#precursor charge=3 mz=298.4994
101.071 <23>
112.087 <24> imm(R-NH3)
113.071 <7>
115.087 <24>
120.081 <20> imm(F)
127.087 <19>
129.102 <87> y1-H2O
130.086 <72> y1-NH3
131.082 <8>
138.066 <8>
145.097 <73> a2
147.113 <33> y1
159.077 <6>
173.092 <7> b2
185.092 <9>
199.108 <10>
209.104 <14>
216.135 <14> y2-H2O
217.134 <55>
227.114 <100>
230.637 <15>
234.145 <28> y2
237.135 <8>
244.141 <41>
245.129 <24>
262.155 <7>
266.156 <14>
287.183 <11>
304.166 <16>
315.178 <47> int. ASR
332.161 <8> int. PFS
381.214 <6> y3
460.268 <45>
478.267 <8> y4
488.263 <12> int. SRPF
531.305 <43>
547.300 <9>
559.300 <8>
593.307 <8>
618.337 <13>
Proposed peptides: {"TASRPFSK": "very strong, 99%"}
Modifications: none
Calculated monoisotopic mass: 892.4767 Da
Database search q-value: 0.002
Protein: 3-oxoacyl-[acyl-carrier-protein] synthase 2 (fabF, D5RC74)
Position in protein: 217-224
Taxon: Fusobacterium nucleatum
Measured neutral mass: 892.476 Da
Order taken from the database: T1-A2, S3-R4

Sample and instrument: This one is from Fusobacterium nucleatum subsp. nucleatum ATCC 23726. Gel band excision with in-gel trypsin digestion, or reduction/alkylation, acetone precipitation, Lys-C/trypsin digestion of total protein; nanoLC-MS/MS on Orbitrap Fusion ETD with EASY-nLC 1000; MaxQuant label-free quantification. Conditions of this sample: strain: ATCC 23726; material: cells; genome: NZ_CP028109.1. Protease: trypsin. How were the spectra acquired? On Orbitrap Fusion, using HCD.